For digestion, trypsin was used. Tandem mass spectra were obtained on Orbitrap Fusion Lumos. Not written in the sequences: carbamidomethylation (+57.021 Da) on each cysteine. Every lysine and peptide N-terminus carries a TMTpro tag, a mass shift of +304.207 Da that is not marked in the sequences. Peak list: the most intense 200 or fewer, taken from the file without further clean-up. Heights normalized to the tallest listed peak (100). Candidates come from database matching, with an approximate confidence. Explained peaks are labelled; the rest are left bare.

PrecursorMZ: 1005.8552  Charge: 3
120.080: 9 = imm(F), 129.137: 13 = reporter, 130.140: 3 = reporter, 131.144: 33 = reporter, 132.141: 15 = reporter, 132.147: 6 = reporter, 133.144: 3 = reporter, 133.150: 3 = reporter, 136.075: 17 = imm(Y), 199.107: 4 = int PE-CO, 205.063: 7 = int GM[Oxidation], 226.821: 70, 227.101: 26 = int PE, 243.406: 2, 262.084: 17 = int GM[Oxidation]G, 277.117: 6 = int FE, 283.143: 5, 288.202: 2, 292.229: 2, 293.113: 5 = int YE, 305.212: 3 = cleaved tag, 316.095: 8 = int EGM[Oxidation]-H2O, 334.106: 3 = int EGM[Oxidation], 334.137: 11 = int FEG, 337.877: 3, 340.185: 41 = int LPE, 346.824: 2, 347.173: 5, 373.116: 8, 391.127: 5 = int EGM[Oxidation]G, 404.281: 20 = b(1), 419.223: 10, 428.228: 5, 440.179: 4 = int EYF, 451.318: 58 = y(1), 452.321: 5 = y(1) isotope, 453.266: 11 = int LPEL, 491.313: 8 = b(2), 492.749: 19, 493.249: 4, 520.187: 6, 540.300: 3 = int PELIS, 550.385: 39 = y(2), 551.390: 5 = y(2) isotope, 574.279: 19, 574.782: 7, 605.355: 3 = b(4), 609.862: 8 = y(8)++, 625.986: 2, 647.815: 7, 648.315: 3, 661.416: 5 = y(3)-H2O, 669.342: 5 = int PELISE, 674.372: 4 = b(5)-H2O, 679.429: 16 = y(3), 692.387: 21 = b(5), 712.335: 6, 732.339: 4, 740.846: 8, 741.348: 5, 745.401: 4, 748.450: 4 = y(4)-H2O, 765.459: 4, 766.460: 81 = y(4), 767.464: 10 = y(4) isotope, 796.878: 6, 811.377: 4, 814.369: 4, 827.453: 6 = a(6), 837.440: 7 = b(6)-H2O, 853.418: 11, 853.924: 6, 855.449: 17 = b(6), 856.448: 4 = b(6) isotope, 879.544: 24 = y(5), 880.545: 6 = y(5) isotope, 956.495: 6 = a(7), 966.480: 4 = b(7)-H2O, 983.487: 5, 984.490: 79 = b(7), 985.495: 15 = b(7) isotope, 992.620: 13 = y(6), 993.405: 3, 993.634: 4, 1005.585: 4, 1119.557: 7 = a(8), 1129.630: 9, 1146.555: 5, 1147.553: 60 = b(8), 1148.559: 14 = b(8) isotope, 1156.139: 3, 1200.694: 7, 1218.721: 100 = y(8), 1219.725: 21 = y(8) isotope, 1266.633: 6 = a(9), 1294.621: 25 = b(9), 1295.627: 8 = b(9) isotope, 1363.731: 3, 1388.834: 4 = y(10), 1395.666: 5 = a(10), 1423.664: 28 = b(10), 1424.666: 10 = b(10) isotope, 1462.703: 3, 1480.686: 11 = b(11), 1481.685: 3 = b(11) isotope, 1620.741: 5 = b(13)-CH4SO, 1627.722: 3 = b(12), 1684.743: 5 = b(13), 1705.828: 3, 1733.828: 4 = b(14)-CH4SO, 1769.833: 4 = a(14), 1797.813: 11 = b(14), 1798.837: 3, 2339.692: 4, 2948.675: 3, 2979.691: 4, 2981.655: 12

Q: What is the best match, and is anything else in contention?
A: VSGGSYEYFEGM[Oxidation]GLPELISEVK
Certainty: confident, 99%